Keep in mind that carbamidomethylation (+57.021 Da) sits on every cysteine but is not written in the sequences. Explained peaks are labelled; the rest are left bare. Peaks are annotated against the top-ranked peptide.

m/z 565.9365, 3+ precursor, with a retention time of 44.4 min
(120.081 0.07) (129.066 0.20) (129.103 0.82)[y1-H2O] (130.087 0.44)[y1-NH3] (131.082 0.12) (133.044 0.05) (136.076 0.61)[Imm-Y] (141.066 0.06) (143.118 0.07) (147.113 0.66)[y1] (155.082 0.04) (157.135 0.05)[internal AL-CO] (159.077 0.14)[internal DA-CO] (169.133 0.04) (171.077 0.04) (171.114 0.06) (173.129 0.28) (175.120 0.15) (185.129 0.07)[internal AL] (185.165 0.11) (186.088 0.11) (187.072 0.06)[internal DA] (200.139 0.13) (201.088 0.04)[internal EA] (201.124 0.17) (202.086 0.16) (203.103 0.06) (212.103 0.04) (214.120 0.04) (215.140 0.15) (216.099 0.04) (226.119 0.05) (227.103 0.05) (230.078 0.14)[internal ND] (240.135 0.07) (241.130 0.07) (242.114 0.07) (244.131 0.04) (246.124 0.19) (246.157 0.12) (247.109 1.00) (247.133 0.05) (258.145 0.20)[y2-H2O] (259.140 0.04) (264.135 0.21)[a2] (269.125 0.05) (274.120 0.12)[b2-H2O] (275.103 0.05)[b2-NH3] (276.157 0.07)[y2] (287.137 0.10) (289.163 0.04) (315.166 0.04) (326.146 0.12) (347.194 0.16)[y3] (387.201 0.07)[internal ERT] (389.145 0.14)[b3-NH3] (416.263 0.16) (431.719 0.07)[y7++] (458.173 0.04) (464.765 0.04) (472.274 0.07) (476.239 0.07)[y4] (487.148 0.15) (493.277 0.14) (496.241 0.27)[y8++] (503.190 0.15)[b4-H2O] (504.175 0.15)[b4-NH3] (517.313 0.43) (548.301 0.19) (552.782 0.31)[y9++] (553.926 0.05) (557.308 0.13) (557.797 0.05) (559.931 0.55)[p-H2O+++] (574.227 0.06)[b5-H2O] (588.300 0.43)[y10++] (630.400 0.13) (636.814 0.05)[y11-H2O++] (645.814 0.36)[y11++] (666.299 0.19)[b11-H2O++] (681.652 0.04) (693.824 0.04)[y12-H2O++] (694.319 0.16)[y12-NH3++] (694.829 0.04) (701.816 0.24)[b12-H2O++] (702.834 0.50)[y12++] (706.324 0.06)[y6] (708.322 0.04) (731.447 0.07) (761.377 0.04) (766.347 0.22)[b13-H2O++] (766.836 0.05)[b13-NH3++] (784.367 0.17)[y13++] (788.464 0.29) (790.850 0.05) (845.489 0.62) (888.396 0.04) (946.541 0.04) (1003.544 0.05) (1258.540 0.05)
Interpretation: QYNDALERTEEAEK, 99%
Mods: none
Formula: C70H110N20O29
Intensity explained: 53%
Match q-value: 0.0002
Protein's organism: Nematostella vectensis
Observed mass: 1694.788 Da
Order not fixed by the main ion series: T9-E10

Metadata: Organism of origin: Nematostella vectensis. Sample details: material: whole polyps (3 females pooled); strain: North Carolina population; treatment: control (20 °C, normal conditions). Digestion protease: trypsin. MS2 spectra: HCD, acquired on Q Exactive.